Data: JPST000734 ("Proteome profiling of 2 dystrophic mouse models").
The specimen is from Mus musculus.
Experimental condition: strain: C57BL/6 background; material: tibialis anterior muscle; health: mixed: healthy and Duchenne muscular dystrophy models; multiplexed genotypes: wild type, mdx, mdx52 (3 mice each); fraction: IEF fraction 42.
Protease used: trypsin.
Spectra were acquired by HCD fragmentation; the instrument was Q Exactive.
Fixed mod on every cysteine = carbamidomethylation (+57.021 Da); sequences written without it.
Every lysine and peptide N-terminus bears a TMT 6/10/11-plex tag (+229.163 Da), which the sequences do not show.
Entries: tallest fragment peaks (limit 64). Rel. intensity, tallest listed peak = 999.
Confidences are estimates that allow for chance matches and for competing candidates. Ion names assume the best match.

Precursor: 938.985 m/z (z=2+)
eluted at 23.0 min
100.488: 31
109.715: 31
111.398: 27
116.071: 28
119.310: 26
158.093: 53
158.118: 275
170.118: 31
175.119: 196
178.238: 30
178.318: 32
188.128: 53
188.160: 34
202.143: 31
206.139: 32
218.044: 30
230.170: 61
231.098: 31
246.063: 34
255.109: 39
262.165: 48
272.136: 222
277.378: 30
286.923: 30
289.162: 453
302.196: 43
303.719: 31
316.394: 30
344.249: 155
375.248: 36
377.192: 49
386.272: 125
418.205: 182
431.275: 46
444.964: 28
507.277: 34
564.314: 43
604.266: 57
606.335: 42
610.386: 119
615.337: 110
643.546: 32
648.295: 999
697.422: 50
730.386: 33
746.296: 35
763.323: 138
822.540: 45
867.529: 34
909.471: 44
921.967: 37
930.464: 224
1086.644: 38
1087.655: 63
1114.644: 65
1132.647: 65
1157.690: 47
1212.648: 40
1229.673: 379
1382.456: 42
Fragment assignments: 175.119: y1 +R, 289.162: y2 +N, 418.205: y3 +E, 648.295: y5 +TE, 763.323: y6 +N[Deamidated], 386.272: b1 +R, 1114.644: b8, 1229.673: b9 +N[Deamidated], 615.337: b9++, 730.386: b11++ +TE, 158.093: y1-NH3, 272.136: y2-NH3, 746.296: y6-NH3, 610.386: b3-NH3, 697.422: b4-NH3, 867.529: b6-NH3, 1212.648: b9-NH3, 606.335: b9-H2O++, 1086.644: a8, 930.464: precursor-NH3++, 231.098: int. TE, 230.170: tag ion
Hits:
1) RLQSIGTEN[Deamidated]TEENR [0.85]
Elemental formula: C73[13C]4H130N23[15N]O30
Intensity explained: 67%
Bonds covered: 6 of 13
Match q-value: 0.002
Precursor neutral mass: 1875.955 Da
Residues whose order the peaks leave open: L2-E8, T10-E11